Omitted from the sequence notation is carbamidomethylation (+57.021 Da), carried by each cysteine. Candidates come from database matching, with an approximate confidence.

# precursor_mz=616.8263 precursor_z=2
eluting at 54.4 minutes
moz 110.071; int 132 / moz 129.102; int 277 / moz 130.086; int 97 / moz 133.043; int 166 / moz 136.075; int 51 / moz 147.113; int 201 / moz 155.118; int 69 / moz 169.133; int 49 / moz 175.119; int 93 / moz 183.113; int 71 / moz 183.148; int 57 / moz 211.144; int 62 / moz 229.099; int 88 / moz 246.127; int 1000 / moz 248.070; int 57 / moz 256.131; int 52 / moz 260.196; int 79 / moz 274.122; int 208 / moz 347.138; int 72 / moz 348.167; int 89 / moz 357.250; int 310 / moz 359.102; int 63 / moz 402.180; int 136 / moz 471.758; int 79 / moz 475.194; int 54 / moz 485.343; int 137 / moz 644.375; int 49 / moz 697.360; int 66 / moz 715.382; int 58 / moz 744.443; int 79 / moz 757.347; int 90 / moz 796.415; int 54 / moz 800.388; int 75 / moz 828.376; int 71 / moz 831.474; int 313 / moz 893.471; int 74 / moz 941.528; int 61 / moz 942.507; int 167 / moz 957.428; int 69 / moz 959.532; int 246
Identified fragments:
- y1 +K, 147.113
- y2 +L, 260.196
- y3 +P, 357.250
- y4 +K, 485.343
- y6 +CV, 744.443
- y7 +S, 831.474
- y8 +Q, 959.532
- b2 +CL, 274.122
- b3 +Q, 402.180
- y1-H2O, 129.102
- y1-NH3, 130.086
- y8-H2O, 941.528
- y8-NH3, 942.507
- y8-NH3^2, 471.758
- a1, 133.043
- a2, 246.127
- internal PL-CO, 183.148
- internal PL, 211.144
- internal SC, 248.070
- internal SCV, 347.138
- internal QSCV, 475.194
Candidate: CLQSCVKPLK
ID confidence: confident, 99%
Modifications: only the fixed ones
Formula: C52H93N15O15S2
Precursor mass error: -3.0 ppm
Bonds covered: 7 of 9
Precursor neutral mass: 1231.638 Da
Termini: one end was not made by the enzyme

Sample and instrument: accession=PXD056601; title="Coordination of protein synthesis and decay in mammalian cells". Taxon: Mus musculus. The sample was digested using trypsin. Mass spectrometer Orbitrap Exploris 480, fragmentation HCD.